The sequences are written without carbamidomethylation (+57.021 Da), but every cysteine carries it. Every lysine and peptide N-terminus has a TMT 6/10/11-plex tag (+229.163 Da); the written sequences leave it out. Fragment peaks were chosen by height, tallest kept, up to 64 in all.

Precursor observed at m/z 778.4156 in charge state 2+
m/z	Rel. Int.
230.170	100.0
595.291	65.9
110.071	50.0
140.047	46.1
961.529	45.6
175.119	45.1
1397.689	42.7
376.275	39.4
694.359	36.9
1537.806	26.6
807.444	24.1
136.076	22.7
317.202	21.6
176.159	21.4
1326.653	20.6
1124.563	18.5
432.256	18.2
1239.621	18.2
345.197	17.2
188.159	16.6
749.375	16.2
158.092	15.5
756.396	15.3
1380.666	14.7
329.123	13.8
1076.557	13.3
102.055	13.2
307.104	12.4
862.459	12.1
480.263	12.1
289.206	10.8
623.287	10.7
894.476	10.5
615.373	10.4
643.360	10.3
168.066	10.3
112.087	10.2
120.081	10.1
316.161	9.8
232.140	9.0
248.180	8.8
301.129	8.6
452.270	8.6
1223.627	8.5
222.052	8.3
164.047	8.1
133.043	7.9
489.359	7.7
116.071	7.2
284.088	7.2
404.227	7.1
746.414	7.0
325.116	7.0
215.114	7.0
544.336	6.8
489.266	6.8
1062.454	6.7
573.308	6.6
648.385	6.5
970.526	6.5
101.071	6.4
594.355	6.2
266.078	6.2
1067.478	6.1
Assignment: SYDVISTEVTGR (prob. 99%)
Formula: C64[13C]4H111N16[15N]O24 | Calculated mass: 1554.8092 Da | Intensity explained: 52% | Protein match: Uncharacterized protein (NEMVEDRAFT_v1g242487, A7S2Z8) | Protein positions: 1148-1159 | Species: Nematostella vectensis | Measured neutral mass: 1554.817 Da
Peak labels:
102.055 → Imm-E
112.087 → Imm-R-17
136.076 → Imm-Y
158.092 → y1-17
175.119 → y1
215.114 → y2-17
230.170 → cleaved tag
232.140 → y2
289.206 → a1
316.161 → y3-17
317.202 → b1
432.256 → y4
452.270 → a2
480.263 → b2
595.291 → b3
694.359 → b4
749.375 → y7
807.444 → b5
862.459 → y8
894.476 → b6
961.529 → y9
1076.557 → y10
1124.563 → b8
1223.627 → b9
1239.621 → y11

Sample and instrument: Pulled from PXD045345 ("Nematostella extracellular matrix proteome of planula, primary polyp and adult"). Biological source: Nematostella vectensis. Recorded for this sample: material: decellularized mesoglea (extracellular matrix). Protein cleavage by trypsin. The measurements were made on Q Exactive.